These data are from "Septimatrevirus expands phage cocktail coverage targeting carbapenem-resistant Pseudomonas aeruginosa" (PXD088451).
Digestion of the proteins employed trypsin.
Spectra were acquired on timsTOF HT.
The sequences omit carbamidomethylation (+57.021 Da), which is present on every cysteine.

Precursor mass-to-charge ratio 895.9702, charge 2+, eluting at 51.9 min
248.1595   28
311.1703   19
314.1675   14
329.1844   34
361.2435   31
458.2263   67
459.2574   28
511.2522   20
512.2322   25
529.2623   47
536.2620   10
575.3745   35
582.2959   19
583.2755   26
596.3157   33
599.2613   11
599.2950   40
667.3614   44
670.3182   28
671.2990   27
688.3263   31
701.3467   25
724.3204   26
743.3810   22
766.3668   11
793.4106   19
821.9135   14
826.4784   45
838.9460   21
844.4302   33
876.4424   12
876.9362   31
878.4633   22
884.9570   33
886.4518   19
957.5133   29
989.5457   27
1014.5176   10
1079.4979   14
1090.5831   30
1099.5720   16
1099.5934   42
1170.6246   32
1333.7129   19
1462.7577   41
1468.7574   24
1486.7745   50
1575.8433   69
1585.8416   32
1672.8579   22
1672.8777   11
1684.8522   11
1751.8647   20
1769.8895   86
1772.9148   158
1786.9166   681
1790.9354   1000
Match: NTLEAATTYNHTLITK, probability 99%
Chemical formula: C78H127N21O27; Monoisotopic mass: 1789.9210 Da; Error: +2.7 ppm; Share of listed intensity explained: 51%; Bonds covered: 13 of 15; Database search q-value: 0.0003; Source protein: Minor capsid protein (A0A6M4B9U3); Measured neutral mass: 1789.926 Da
Marked peaks: 248.1595 (y(2)); 311.1703 (b(3)-H2O); 329.1844 (b(3)); 361.2435 (y(3)); 458.2263 (b(4)); 511.2522 (b(5)-H2O); 512.2322 (b(5)-NH3); 529.2623 (b(5)); 575.3745 (y(5)); 582.2959 (b(6)-H2O); 583.2755 (b(6)-NH3); 596.3157 (y(10)++); 667.3614 (y(12)++); 701.3467 (b(7)); 826.4784 (y(7)); 838.9460 (y(15)++); 989.5457 (y(8)); 1079.4979 (b(10)); 1090.5831 (y(9)); 1333.7129 (y(12)); 1462.7577 (y(13)); 1575.8433 (y(14)); 1790.9354 (prec)